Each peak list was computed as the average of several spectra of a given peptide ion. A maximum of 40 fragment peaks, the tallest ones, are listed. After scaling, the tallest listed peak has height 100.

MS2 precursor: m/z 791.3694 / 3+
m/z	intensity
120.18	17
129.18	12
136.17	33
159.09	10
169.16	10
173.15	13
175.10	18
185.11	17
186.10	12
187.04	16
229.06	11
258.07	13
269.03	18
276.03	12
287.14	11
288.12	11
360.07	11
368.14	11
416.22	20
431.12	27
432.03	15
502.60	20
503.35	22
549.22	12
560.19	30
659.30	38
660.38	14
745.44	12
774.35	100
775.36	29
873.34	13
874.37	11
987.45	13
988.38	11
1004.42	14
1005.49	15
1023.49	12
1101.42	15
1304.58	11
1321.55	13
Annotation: 774.35 y_7+ | 659.30 y_6+ | 136.17 immonium Y | 560.19 y_5+ | 775.36 y_7+ isotope | 431.12 y_4+ | 269.03 b_4-H2O+ | 175.10 y_1+ | 120.18 immonium F | 1101.42 y_10+ | 660.38 y_6+ isotope | 873.34 y_8+ | 987.45 y_9+ | 1321.55 y_12+ | 360.07 y_3+ | 368.14 b_5-H2O+ | 287.14 b_4+ | 1304.58 y_12-NH3+
Rank 1: AGGTVFSNM[+15.9949]AVGYNNVDVEAANR
Posterior probability: 98%
PTMs: oxidation on M9; Formula: C99H154N30O36S; Monoisotopic mass: 2371.0863 Da; Explained intensity: 58%; Bond coverage: 11 of 22

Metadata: Taxon: Zea mays. Fragmentation technique: HCD. Fragment masses are of low resolution, good to about 0.5 m/z.